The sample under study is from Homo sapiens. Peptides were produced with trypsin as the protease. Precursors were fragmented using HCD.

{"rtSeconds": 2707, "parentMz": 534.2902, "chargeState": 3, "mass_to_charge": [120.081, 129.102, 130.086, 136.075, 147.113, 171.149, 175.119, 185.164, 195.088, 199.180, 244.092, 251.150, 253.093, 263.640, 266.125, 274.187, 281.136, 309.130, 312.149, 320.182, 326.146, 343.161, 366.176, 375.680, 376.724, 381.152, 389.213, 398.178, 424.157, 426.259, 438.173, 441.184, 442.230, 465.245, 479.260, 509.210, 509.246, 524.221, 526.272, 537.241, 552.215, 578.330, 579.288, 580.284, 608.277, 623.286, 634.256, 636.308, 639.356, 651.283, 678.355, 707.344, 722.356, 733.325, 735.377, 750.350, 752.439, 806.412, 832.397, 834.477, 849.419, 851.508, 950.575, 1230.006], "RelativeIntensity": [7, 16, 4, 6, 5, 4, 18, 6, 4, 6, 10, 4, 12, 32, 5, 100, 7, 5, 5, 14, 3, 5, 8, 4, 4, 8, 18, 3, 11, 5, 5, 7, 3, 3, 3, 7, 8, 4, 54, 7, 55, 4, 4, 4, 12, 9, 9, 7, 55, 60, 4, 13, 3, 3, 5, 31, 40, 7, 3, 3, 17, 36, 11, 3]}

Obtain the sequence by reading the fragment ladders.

The 3+ precursor ion, m/z 534.2902, has neutral mass 1599.849 Da.

The y ions, taken from the C-terminus, build up from water plus a proton (19.018):
y1 175.119: +156.101 = R
y2 274.187: +99.068 = V
y3 389.213: +115.026 = D
y4 526.272: +137.059 = H
y5 639.356: +113.084 = L/I
y6 752.439: +113.083 = L/I
y7 851.508: +99.069 = V
y8 950.575: +99.067 = V
Beyond the last y ion, up to the whole peptide (MH+): 650.28 = a gap that this step does not resolve

Here is the b series, read from the N-terminus and starting from a proton (1.007):
b? 309.130: +308.123 = a gap that this step does not resolve
b? 424.157: +115.027 = D
b? 552.215: +128.058 = Q
b? 651.283: +99.068 = V
b? 750.350: +99.067 = V
b? 849.419: +99.069 = V

From these steps alone: <gap 308.123>DQVVVLLHDVR. L = Leu or Ile.

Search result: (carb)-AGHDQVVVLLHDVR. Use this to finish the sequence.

(carb)-AGH weighs 308.123, for the gap of 308.123.
The whole peptide comes to 1599.848 Da, against 1599.849 measured.

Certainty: confident
Explained peaks:
ion	m/z
y2	274.187
b6	651.283
y5	639.356
b5	552.215
y4	526.272
y6	752.439
y7	851.508
y4^2+	263.640
b7	750.350
y1	175.119
y3	389.213
b8	849.419
y5^2+	320.182
internal-HD	253.093
b4	424.157
y8	950.575
internal-DQ	244.092
a6	623.286
b6-NH3	634.256
internal-LHD	366.176
y4-NH3	509.246
internal-HDQ	381.152
a3	281.136
internal-DQV	343.161
internal-GHDQ	438.173
b3	309.130
y7^2+	426.259
b7^2+	375.680
a5	524.221
internal-GH	195.088
internal-LH	251.150
y6^2+	376.724
b8-NH3	832.397
b7-NH3	733.325
a7	722.356
b6^2+	326.146
internal-DQVV	442.230
y7-NH3	834.477
internal-LHDV	465.245
internal-LLHD	479.260